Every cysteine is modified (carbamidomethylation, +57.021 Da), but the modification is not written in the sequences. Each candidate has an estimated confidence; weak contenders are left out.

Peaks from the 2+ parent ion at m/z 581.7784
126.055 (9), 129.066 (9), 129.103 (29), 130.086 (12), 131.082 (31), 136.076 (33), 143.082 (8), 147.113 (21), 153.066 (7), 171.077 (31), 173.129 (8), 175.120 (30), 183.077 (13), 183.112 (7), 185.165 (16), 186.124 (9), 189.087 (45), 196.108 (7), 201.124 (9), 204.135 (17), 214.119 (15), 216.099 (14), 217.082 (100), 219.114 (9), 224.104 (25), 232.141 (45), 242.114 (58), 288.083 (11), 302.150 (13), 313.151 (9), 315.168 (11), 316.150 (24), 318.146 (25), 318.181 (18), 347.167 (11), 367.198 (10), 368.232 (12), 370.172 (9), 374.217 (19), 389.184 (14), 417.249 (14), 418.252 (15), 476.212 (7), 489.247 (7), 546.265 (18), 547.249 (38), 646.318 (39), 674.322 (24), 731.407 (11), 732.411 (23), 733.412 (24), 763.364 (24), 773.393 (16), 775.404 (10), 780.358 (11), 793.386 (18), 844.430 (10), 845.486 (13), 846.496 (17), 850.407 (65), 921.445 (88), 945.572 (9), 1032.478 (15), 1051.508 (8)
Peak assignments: 175.120 [y1] | 232.141 [y2] | 347.167 [y3] | 476.212 [y4] | 547.249 [y5] | 646.318 [y6] | 793.386 [y7] | 850.407 [y8] | 921.445 [y9] | 242.114 [b2] | 313.151 [b3] | 370.172 [b4] | 1032.478 [y10-NH3] | 224.104 [b2-H2O] | 214.119 [a2] | 318.181 [FVA internal]
Leading candidate: [Acetyl]-AQAGFVAEDGR - 0.85
PTMs: acetylation on the N-terminus; Molecular formula: C49H75N15O18; Calculated monoisotopic mass: 1161.5415 Da; Intensity explained: 37%; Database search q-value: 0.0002; Taxon: Bombyx mori

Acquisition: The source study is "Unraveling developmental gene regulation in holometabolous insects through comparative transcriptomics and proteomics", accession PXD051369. Sample species: Bombyx mori. Conditions of this sample: material: whole animal; time: pupa, day 3 post-pupation; stage: pupa. Digestion enzyme: trypsin. Fragmentation by HCD; spectra measured on Orbitrap Exploris 480.